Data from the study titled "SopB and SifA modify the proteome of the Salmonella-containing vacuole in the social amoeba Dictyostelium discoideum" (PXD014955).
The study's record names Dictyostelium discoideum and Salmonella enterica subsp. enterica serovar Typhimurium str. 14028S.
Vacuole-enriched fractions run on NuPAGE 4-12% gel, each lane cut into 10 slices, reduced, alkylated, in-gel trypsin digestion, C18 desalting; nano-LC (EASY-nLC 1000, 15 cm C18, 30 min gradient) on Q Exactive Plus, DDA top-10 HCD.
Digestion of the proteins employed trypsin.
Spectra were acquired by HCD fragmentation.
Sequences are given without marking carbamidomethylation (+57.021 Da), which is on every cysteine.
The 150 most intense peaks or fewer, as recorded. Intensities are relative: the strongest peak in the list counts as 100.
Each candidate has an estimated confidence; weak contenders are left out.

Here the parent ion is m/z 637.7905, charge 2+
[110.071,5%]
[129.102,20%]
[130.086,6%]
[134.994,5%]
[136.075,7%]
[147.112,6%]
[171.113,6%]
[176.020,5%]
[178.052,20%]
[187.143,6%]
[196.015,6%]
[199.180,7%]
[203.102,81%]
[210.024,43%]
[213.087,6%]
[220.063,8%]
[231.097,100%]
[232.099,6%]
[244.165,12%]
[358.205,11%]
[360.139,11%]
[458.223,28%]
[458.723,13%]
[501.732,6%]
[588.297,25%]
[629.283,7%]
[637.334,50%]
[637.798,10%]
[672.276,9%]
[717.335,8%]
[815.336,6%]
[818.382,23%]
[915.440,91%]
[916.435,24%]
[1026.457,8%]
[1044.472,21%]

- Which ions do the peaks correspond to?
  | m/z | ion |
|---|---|
| 129.10 | y1-H2O |
| 130.09 | y1-NH3 |
| 147.11 | y1 |
| 203.10 | a2 |
| 213.09 | b2-H2O |
| 231.10 | b2 |
| 232.10 | b2 isotope |
| 244.17 | y2 |
| 358.21 | y3 |
| 360.14 | b3 |
| 458.22 | y8++ |
| 458.72 | y8++ isotope |
| 588.30 | y5 |
| 629.28 | prec-NH3++ |
| 672.28 | int(PTETEN) |
| 717.34 | y6 |
| 818.38 | y7 |
| 915.44 | y8 |
| 916.44 | y8 isotope |
| 1026.46 | y9-H2O |
| 1044.47 | y9 |

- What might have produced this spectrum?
  TEEPTETENPK [0.99]

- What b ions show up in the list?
  b2 and b3.

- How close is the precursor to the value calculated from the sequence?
  Compared with the calculated m/z (637.7910), the error amounts to -0.7 ppm.

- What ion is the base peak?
  The signal at m/z 231.097 corresponds to b2, namely the first 2 residues (TE), charge 1+.

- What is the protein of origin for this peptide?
  Trafficking protein particle complex subunit 8 (DDB_G0292682, Q54CV2, Dictyostelium discoideum), residues 284 to 294.